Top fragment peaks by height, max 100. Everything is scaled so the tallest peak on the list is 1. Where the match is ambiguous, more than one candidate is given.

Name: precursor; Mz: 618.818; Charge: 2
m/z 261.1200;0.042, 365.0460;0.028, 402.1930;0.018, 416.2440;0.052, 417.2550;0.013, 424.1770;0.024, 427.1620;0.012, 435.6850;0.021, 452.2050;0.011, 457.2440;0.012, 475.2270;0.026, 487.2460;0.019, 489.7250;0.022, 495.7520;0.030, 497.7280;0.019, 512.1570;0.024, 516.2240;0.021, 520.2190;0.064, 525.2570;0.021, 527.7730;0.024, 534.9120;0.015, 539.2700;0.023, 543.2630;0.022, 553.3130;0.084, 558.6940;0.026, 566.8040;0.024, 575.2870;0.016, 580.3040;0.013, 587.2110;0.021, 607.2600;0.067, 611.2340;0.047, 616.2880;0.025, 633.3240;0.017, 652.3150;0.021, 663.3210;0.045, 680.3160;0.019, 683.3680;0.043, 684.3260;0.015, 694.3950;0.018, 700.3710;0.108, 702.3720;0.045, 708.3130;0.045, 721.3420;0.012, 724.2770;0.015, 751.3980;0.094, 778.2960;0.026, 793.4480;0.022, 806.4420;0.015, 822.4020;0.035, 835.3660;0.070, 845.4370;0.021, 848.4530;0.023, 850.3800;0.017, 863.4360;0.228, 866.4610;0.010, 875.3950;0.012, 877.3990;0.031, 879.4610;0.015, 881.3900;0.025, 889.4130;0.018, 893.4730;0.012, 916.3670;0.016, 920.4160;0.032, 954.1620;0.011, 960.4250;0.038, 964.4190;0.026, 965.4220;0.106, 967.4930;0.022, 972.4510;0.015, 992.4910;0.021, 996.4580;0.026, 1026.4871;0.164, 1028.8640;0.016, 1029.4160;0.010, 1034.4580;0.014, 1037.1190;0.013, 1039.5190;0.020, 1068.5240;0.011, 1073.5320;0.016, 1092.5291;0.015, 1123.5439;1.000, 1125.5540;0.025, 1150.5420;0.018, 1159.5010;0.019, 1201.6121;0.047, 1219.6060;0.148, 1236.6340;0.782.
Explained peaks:
402.19 → b6-H2O++
416.24 → y4
553.31 → y5
684.33 → b5
700.37 → y6
845.44 → y7-H2O
863.44 → y7
1026.49 → y8
1123.54 → y9
1236.63 → precursor
Possible sequences:
  LPYYFHPATK, high
Modifications: none
Chemical formula: C62H85N13O14
Share of listed intensity explained: 54%
Bonds covered: 6 of 9
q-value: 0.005
Source protein: Peptidyl-prolyl cis-trans isomerase (PDIGIT_LOCUS10497, A0A9W4XQX0)
Residues: 21-30
Observed mass: 1235.621 Da
Specificity: one end was not made by the enzyme

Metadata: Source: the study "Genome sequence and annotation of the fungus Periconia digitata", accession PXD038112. The analysed material came from Periconia digitata. Proteomic data were generated to support genome annotation of the fungus Periconia digitata, grown in several liquid media. Mycelium proteins were extracted sequentially with different buffers and analysed by LC-MS/MS. Experimental condition: strain: Y3 (CNCM I-4278); material: mycelium. enzyme=trypsin. Instrument of acquisition: timsTOF Pro.